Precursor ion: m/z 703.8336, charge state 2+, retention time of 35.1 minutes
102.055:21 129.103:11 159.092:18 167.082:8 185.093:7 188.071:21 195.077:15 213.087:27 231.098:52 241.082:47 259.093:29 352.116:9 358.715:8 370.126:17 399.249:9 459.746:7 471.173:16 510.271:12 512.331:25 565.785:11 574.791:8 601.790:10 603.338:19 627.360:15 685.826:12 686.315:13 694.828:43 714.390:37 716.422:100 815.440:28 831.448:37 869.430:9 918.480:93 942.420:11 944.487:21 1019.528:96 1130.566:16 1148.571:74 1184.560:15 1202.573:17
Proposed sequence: EEETSDLRNKW
Conf.: near certain
Elemental formula: C59H91N17O23; Mass error: +3.7 ppm; Share of listed intensity explained: 78%; Backbone bonds with an ion: 7 of 10; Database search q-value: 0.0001; Source protein: Piezo-type mechanosensitive ion channel component 2 (PIEZO2, Q9H5I5); Taxon: Homo sapiens; Precursor neutral mass: 1405.653 Da
Interpreted peaks: 102.055 [a1]; 159.092 [immonium W]; 231.098 [a2]; 241.082 [b2-H2O]; 259.093 [b2]; 358.715 [y5++]; 370.126 [b3-H2O]; 399.249 [int(RNK)]; 459.746 [y7++]; 471.173 [b4-H2O]; 510.271 [y8++]; 512.331 [int(LRNK)]; 565.785 [y9-H2O++]; 574.791 [y9++]; 601.790 [b10++]; 603.338 [y4]; 694.828 [p-H2O++]; 716.422 [y5]; 831.448 [y6]; 918.480 [y7]; 942.420 [b8-H2O]; 1019.528 [y8]; 1130.566 [y9-H2O]; 1148.571 [y9]; 1184.560 [b10-H2O]; 1202.573 [b10]

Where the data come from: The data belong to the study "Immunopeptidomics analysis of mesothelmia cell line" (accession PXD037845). Sampled organism(s): Homo sapiens. The workflow contained no protease digestion step. Acquisition was done on Orbitrap Fusion.